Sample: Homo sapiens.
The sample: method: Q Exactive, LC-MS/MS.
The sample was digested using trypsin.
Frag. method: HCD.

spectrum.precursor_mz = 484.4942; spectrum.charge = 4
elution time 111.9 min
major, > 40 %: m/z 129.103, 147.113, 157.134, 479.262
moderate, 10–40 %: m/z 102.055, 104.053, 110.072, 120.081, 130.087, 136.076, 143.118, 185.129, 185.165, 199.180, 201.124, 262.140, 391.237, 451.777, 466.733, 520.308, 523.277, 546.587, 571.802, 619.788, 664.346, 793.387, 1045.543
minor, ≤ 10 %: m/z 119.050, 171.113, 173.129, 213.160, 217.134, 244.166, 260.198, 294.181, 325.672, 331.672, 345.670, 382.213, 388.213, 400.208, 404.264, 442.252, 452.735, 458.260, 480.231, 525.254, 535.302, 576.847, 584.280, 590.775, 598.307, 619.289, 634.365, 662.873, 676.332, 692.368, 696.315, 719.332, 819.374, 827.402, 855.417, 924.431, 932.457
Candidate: ALIAEHQTFMEEMTRK
ID confidence: high
Other candidates: n/a
Mods: none | Formula: C83H135N23O26S2 | Intensity explained: 47% | Precursor neutral mass: 1933.948 Da
Annotation:
* 102.055 = immonium E
* 104.053 = immonium M
* 110.072 = immonium H
* 120.081 = immonium F
* 129.103 = y1-H2O
* 130.087 = y1-NH3
* 147.113 = y1
* 157.134 = a2
* 185.129 = b2
* 382.213 = b7++
* 404.264 = y3
* 466.733 = y15++++
* 480.231 = p-NH3++++
* 535.302 = y4
* 546.587 = y13+++
* 584.280 = y14+++
* 664.346 = y5
* 719.332 = y11++
* 793.387 = y6
* 819.374 = y13++
* 924.431 = y7
* 932.457 = y15++